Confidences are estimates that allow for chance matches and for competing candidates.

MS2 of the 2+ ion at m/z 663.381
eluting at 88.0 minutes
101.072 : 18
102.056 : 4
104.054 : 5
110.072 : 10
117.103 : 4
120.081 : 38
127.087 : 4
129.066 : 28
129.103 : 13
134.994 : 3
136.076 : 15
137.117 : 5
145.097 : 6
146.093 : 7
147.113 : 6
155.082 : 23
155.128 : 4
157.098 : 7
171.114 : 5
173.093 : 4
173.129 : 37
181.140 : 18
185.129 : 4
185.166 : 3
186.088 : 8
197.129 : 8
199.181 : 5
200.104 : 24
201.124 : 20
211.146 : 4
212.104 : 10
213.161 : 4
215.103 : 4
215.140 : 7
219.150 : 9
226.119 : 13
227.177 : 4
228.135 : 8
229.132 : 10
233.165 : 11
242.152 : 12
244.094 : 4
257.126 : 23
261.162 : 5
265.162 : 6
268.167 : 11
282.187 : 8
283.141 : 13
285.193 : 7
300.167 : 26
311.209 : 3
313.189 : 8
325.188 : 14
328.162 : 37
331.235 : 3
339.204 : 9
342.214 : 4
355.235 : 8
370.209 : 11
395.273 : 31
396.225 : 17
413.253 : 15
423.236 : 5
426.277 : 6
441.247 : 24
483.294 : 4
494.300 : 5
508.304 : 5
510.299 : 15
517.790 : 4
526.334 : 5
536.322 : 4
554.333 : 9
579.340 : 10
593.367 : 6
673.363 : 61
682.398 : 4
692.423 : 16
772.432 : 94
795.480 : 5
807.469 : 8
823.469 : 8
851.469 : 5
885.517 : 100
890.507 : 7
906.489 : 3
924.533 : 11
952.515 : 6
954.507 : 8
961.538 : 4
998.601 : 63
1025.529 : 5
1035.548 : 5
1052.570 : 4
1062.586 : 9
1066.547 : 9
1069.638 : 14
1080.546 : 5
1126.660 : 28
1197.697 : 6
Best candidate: GAAGALLVYDITR[Label:13C(6)] (firm)
Calculated monoisotopic mass: 1324.7446 Da | Bonds covered: 11 of 12 | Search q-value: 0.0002 | Neutral mass: 1324.747 Da
Assigned peaks: 181.140 is y1, 282.187 is y2, 395.273 is y3, 510.299 is y4, 673.363 is y5, 772.432 is y6, 885.517 is y7, 998.601 is y8, 1069.638 is y9, 1126.660 is y10, 1197.697 is y11, 129.066 is b2, 200.104 is b3, 257.126 is b4, 328.162 is b5, 441.247 is b6, 554.333 is b7, 265.162 is y2-NH3, 423.236 is b6-H2O, 536.322 is b7-H2O, 101.072 is a2, 229.132 is a4, 300.167 is a5, 413.253 is a6, 526.334 is a7, 185.129 is internal AL, 185.166 is internal LV-CO, 197.129 is internal IT-H2O, 199.181 is internal LL-CO, 213.161 is internal LV, 215.140 is internal IT, 227.177 is internal LL, 242.152 is internal GAL, 313.189 is internal AGAL, 355.235 is internal GALL, 136.076 is imm(Y)

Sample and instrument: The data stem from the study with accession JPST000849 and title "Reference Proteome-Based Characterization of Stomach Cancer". The origin of the sample is Homo sapiens. Sample conditions: strain: SNU-16; material: cells; health: stomach cancer; fraction: fraction 6. Digested with trypsin. The instrument was Q Exactive, and the fragmentation method was HCD.